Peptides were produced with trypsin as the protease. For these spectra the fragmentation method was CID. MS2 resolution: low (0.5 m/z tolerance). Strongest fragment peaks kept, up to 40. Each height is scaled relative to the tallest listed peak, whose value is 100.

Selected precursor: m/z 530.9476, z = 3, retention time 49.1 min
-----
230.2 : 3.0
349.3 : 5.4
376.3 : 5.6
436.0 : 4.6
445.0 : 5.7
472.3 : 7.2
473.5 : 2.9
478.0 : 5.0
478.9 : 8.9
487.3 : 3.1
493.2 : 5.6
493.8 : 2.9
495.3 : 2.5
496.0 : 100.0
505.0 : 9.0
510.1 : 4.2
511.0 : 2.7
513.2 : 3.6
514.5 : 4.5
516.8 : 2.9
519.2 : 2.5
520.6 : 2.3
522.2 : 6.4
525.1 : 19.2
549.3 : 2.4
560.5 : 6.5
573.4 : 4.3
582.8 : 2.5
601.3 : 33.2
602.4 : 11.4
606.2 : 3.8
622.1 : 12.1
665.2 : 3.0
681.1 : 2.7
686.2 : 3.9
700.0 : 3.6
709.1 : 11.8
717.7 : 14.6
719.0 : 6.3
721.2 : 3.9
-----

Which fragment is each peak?
b(2) at 472.3; b(2) 13C at 473.5; y(9)^2 at 496.0; parent-H2O^3 at 525.1; y(5) at 549.3; b(3) at 601.3; b(3) 13C at 602.4; y(6) at 606.2; b(9)^2 at 622.1; b(11)^2 at 709.1; y(7) at 721.2

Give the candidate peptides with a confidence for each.
[TMT6plex]-LEELRDGAESSR
Probability: 99%
Other candidates: none

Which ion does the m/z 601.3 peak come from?
The peak at m/z 601.3 is b(3): the first 3 residues (LEE), charge 1+.

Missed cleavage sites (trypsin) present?
Missed after R5; count 1.